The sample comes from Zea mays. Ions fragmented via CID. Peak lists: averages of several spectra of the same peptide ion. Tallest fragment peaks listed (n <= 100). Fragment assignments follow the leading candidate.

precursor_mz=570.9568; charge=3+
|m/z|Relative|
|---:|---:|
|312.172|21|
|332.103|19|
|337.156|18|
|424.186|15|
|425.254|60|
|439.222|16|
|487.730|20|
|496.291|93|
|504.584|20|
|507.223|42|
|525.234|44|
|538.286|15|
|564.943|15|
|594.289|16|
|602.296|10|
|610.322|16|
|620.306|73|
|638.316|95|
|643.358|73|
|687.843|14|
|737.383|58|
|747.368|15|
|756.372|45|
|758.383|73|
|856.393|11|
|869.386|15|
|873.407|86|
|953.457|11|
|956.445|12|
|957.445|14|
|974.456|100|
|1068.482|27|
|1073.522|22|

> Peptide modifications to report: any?
Modifications to report: none.

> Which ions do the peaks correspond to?
312.172: y2+; 425.254: y3+; 496.291: y4+; 643.358: y5+; 758.383: y6+; 873.407: y7+; 974.456: y8+; 487.730: y8++; 1073.522: y9+; 687.843: y12++; 756.372: y13++; 504.584: y13+++; 337.156: b3+; 424.186: b4+; 525.234: b5+; 638.316: b6+; 737.383: b7+; 953.457: b9+; 1068.482: b10+; 956.445: y8-H2O+; 747.368: y13-H2O++; 507.223: b5-H2O+; 620.306: b6-H2O+; 610.322: a6+; 564.943: precursor-H2O+++; 332.103: internal TDD; 439.222: internal HSTI; 957.445: y8-H2O+ M+1

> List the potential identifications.
AQHSTIVTDDFALHR (99%)